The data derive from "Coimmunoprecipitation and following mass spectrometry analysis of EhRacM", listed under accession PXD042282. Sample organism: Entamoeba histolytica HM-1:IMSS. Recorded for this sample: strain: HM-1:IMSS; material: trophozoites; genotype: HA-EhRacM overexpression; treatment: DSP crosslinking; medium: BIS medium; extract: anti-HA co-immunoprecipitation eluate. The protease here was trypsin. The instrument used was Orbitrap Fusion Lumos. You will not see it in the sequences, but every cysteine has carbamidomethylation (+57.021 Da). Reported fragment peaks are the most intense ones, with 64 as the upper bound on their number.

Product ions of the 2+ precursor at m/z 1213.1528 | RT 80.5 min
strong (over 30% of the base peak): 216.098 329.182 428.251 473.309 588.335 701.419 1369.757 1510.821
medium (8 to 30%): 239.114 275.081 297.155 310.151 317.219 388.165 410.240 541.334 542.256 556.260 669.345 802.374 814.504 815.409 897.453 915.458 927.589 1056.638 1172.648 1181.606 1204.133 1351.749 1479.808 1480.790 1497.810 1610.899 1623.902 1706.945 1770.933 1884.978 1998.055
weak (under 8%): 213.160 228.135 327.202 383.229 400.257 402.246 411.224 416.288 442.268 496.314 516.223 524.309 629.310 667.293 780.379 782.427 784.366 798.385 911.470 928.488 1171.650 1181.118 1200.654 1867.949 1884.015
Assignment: TNIVINCIQPTDELILN[Deamidated]GVGIK
Match probability: 99%
Mods: deamidation on N17
Elemental formula: C106H181N27O35S
Bonds covered: 17 of 21
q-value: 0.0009
Neutral mass: 2424.291 Da
Fragment assignments: y3 = 317.219; y4 = 416.288; y5 = 473.309; y6 = 588.335; y7 = 701.419; y8 = 814.504; y9 = 927.589; y10 = 1056.638; y11 = 1171.650; y13 = 1369.757; y14 = 1497.810; y15 = 1610.899; y16 = 1770.933; y17 = 1884.978; y18 = 1998.055; b2 = 216.098; b3 = 329.182; b4 = 428.251; b5 = 541.334; b7 = 815.409; b8 = 928.488; y13-H2O = 1351.749; y14-H2O = 1479.808; y14-NH3 = 1480.790; y17-NH3 = 1867.949; b4-H2O = 410.240; b4-NH3 = 411.224; b5-NH3 = 524.309; b7-NH3 = 798.385; b8-NH3 = 911.470; a4 = 400.257; internal IV = 213.160; internal NI = 228.135; internal NC = 275.081; internal NIV = 327.202; internal INC = 388.165; internal NCIQ = 516.223; internal PTDEL = 556.260; internal PTDELI = 669.345